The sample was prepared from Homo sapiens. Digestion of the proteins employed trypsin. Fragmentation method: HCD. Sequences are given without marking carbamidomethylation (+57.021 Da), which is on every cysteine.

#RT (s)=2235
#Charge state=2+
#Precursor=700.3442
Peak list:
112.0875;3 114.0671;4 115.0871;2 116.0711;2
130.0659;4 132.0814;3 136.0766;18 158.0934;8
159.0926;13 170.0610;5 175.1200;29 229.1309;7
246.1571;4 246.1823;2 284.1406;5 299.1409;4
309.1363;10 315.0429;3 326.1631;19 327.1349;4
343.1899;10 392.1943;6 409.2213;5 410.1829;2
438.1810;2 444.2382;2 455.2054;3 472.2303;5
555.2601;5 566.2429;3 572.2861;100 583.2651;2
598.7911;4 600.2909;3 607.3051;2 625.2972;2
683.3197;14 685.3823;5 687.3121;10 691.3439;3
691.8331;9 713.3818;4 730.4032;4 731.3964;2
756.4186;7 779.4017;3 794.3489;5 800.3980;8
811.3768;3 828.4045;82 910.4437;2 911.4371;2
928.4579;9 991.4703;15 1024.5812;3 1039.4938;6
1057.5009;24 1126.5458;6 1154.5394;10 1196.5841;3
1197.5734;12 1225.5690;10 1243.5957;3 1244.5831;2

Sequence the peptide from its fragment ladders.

The precursor at m/z 700.3442, charge 2+, has a neutral mass of 1398.674 Da.

The y series goes from the C-terminus, and its starting value is water plus a proton (19.018):
y1 175.1200: +156.1022 = R
y2 246.1571: +71.0371 = A
y3 409.2213: +163.0642 = Y
y4 572.2861: +163.0648 = Y
y5 687.3121: +115.0260 = D
y6 800.3980: +113.0859 = L/I
y7 928.4579: +128.0599 = Q
y8 1057.5009: +129.0430 = E
Subtracting the last y ion from MH+: 342.18 = tentatively R + W, order unknown

Beginning at a proton (1.007), read the b ions from the N-terminus:
b2 343.1899: +342.1826 = tentatively R + W, order unknown
b3 472.2303: +129.0404 = E
b4 600.2909: +128.0606 = Q
b5 713.3818: +113.0909 = L/I
b6 828.4045: +115.0227 = D
b7 991.4703: +163.0658 = Y
b8 1154.5394: +163.0691 = Y
b9 1225.5690: +71.0296 = A
Between the last b ion and the whole peptide (MH+ - H2O): 156.10 = R

From these steps alone: [342.1826]EQLDYYAR. Each L may be isoleucine.

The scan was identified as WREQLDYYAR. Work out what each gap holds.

Gap 342.1826 -> WR (342.180)
The whole peptide comes to 1398.668 Da, against 1398.674 measured.

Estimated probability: 99%
Marked peaks: 112.09 is immonium R-NH3, 136.08 is immonium Y, 158.09 is y1-NH3, 159.09 is immonium W, 175.12 is y1, 229.13 is y2-NH3, 246.16 is y2, 299.14 is internal YY-CO, 326.16 is b2-NH3, 327.13 is internal YY, 343.19 is b2, 392.19 is y3-NH3, 409.22 is y3, 444.24 is a3, 455.21 is b3-NH3, 472.23 is b3, 555.26 is y4-NH3, 572.29 is y4, 583.27 is b4-NH3, 598.79 is y9-NH3^2+, 600.29 is b4, 607.31 is y9^2+, 685.38 is a5, 687.31 is y5, 691.34 is parent-H2O^2+, 691.83 is parent-NH3^2+, 713.38 is b5, 800.40 is y6, 811.38 is b6-NH3, 828.40 is b6, 910.44 is y7-H2O, 911.44 is y7-NH3, 928.46 is y7, 991.47 is b7, 1039.49 is y8-H2O, 1057.50 is y8, 1154.54 is b8, 1196.58 is y9-NH3, 1197.57 is a9, 1225.57 is b9